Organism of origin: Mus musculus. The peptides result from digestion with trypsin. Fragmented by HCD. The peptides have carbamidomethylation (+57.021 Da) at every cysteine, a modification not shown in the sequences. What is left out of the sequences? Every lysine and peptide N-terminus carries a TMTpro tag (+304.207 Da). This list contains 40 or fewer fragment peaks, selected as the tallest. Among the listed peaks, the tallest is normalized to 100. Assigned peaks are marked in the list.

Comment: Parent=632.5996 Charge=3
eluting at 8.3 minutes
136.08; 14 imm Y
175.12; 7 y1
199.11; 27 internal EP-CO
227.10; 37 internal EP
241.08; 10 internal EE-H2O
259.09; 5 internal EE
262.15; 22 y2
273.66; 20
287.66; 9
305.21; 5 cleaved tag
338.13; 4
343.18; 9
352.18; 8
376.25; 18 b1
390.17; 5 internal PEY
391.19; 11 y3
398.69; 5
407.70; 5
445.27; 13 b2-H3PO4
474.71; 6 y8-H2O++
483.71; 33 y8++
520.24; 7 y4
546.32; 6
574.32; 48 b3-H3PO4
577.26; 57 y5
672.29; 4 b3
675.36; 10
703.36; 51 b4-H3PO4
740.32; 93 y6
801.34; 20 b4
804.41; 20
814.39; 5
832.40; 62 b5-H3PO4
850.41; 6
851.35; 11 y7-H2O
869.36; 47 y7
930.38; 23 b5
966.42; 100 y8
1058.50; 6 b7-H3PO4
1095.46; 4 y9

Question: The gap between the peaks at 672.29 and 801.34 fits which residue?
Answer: Between the peaks lies a gap of 129.05, matching glutamate (E), for which the residue mass is 129.04.

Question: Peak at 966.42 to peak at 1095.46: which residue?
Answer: Here the gap is 129.04, a match for glutamate (E) with its residue mass of 129.04.

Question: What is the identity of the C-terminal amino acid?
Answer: Arginine, R.

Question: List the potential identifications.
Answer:
1) AS[+79.9663]EEEPEYGEESR (confidence 99%)

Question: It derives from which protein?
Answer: Secretogranin-1 (Chgb, P16014), residues 341 to 353.

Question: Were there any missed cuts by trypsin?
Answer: No.

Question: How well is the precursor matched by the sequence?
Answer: The m/z calculates to 632.6004, so the error is -1.3 ppm.